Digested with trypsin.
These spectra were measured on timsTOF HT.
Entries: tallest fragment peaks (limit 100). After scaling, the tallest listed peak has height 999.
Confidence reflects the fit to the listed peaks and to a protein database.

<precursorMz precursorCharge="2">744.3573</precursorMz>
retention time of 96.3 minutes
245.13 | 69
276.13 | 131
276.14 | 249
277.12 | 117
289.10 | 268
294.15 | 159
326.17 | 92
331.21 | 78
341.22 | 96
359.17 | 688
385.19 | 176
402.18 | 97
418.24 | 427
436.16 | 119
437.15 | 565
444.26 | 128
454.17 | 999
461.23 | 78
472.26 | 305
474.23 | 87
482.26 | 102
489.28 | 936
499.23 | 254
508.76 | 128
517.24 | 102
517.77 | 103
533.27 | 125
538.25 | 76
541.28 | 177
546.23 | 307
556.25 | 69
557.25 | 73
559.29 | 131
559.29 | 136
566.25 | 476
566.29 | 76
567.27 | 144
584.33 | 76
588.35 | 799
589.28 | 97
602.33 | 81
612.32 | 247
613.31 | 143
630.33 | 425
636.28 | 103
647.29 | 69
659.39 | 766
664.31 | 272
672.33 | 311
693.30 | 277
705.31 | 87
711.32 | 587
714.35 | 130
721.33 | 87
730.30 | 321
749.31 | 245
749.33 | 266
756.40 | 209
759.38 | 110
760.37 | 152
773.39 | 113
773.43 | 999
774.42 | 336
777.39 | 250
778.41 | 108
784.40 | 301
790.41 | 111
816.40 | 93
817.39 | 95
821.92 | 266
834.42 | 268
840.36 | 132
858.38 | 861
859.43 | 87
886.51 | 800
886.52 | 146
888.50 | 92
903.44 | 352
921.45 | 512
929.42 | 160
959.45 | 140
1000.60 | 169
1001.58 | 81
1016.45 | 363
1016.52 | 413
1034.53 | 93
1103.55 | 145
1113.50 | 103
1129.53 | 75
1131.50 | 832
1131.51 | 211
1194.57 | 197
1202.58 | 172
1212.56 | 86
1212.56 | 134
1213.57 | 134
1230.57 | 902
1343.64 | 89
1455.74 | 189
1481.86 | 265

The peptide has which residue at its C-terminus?
Phenylalanine [F].

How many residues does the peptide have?
13 residues in total.

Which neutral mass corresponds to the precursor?
A neutral mass of 1486.700 Da follows from (m/z − 1.00728) × 2.

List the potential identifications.
MINISAFGSIC(cam)QF (confidence 99%)

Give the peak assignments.
b2 245.13; y2-18 276.14; y2-17 277.12; y2 294.15; int(INI) 341.22; b3 359.17; y3-17 437.15; y3 454.17; b4 472.26; b5-18 541.28; b5 559.29; y4 567.27; b6-18 612.32; b6-17 613.31; b6 630.33; y5-18 636.28; y6-18 693.30; y6 711.32; b7-18 759.38; b7-17 760.37; b7 777.39; b8-18 816.40; b8-17 817.39; b8 834.42; y7-18 840.36; y7 858.38; b9-18 903.44; b9 921.45; y8 929.42; y9 1016.45; b10-18 1016.52; b10 1034.53; y10 1129.53; b11 1194.57